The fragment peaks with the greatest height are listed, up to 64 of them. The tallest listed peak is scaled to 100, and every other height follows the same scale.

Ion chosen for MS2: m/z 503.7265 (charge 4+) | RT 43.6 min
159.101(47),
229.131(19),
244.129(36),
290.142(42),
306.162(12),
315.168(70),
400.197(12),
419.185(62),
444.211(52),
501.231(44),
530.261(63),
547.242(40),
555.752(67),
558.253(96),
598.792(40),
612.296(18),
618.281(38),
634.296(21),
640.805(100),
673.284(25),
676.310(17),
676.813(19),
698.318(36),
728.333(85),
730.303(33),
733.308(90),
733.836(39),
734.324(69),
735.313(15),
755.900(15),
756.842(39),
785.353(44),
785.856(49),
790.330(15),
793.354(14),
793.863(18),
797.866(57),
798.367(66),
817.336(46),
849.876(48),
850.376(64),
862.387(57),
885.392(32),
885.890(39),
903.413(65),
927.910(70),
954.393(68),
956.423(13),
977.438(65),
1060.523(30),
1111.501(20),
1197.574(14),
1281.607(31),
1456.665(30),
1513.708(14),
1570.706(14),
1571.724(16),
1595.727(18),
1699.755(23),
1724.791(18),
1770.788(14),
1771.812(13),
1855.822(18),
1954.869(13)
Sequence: EPAEGGDGSHRLGDAQEMR (prob. 90%)
PTMs: none
Chemical formula: C79H126N28O32S
Calculated mass: 2010.8814 Da
Precursor mass error: -2.2 ppm
Backbone bonds with an ion: 17 of 18
Organism: Mus musculus
Neutral mass: 2010.877 Da
Order taken from the database: E1-P2
Ion assignments: c13^2+ at 640.805, c6 at 558.253, z6 at 733.308, z13^2+ at 728.333, c3 at 315.168, c18^2+ at 927.910, c10 at 954.393, c11^2+ at 555.752, c16^2+ M+1 at 798.367, z8 at 903.413, z16^2+ M+1 at 850.376, z9^2+ at 530.261, z3 at 419.185, c17^2+ at 862.387, c16^2+ at 797.866, c4 at 444.211, z15^2+ M+1 at 785.856, z16^2+ at 849.876, z1 at 159.101, c9 at 817.336, c5 at 501.231, z15^2+ at 785.353, z2 at 290.142, z10^2+ at 598.792, z4 at 547.242, c15^2+ at 733.836, z17^2+ M+1 at 885.890, z14^2+ at 756.842, z5 at 618.281, c14^2+ at 698.318, c2 at 244.129, c8 at 730.303, z17^2+ at 885.392, z13+1 at 1456.665, z9+1 at 1060.523, c7 at 673.284, z16+1 at 1699.755, y5 at 634.296, c12^2+ at 612.296, z7 at 790.330, z17+1 at 1770.788, z15+1 at 1570.706, y2 at 306.162

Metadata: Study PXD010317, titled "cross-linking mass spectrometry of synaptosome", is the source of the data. Organism: Mus musculus. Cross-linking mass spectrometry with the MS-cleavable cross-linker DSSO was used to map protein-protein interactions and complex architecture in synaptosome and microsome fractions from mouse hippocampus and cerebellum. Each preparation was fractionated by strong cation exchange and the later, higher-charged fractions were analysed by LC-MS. Recorded for this sample: run type: fraction series; strain: C57BL/6; material: cerebellum; extract: synaptosome fraction; treatment: DSSO cross-linking; fraction: SCX fraction 19. The proteins underwent trypsin digestion. Measured on LTQ Orbitrap Elite (ETD).